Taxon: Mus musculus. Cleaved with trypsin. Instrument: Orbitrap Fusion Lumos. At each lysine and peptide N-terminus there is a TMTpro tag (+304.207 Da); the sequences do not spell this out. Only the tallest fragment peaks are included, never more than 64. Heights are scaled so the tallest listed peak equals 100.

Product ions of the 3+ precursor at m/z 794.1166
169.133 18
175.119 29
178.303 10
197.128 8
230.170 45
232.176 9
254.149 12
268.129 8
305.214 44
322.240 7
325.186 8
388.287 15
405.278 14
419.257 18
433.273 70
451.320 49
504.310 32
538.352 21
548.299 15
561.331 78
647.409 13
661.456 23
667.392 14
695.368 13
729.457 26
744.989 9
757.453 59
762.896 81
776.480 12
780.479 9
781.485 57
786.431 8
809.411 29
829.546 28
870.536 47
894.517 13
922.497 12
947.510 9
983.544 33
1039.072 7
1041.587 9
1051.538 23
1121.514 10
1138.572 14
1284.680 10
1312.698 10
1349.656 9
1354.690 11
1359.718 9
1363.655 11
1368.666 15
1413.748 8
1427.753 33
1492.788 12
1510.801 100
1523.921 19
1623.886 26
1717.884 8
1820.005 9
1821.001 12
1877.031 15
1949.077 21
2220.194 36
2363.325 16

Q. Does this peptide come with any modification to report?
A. The answer is no.

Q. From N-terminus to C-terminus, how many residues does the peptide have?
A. It contains 17 residues.

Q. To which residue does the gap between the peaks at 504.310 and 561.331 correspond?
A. Spacing 57.021 -> glycine (G), residue mass 57.021.

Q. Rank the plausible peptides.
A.
#1 QAGPVLPTSLESDSSKR (prob. 99%)

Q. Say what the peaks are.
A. 1510.801 = y11 | 561.331 = b3 | 433.273 = b1 | 757.453 = b5 | 781.485 = y4 | 870.536 = b6 | 305.214 = whole tag | 983.544 = y6 | 504.310 = b2 | 175.119 = y1 | 729.457 = a5 | 1623.886 = y12 | 169.133 = int PV-CO | 1877.031 = y15 | 405.278 = a1 | 1492.788 = y11-H2O | 254.149 = int GPV | 1821.001 = y14+i | 1312.698 = y9 | 1820.005 = y14 | 1413.748 = y10 | 325.186 = int AGPV | 197.128 = int PV

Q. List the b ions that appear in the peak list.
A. b1, b2, b3, b5 and b6.

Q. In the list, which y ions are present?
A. y1, y4, y6, y9, y10, y11, y12, y14 and y15.

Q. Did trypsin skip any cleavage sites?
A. Yes, 1: after K16.